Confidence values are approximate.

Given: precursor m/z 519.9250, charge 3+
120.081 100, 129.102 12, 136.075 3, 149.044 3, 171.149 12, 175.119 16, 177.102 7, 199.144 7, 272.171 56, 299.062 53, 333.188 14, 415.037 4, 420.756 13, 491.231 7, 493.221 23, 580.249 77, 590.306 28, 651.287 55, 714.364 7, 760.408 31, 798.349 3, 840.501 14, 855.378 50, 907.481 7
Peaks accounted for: y1 +R = 175.119; y3 +SA = 333.188; y4 +C(+57.02) = 493.221; y5 +S = 580.249; y6 +A = 651.287; y7 +F = 798.349; y8 +G = 855.378; b4 = 491.231; b5 +V = 590.306; b7 +LG = 760.408; b8 +F = 907.481; imm. F = 120.081
Matches: {"QHPQVLGFASC(+57.02)SAR": 0.99}
Modifications: carbamidomethylation on C11
Monoisotopic mass: 1556.7518 Da
Explained intensity: 68%
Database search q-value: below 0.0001
Protein match: Smr domain protein (PP_1824, Q88LV3)
Position in protein: 152-165
Taxon: Pseudomonas putida
Precursor neutral mass: 1556.753 Da

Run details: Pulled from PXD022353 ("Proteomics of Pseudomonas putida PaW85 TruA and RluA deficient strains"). Material from Pseudomonas putida KT2440 was analysed. Experimental condition: strain: PaW85 (KT2440 isogenic); material: whole cells; genotype: truA deletion; medium: M9 glucose + casamino acids; time: mid-log phase. The peptides result from digestion with trypsin. The mass spectrometer used for acquisition was LTQ Orbitrap XL.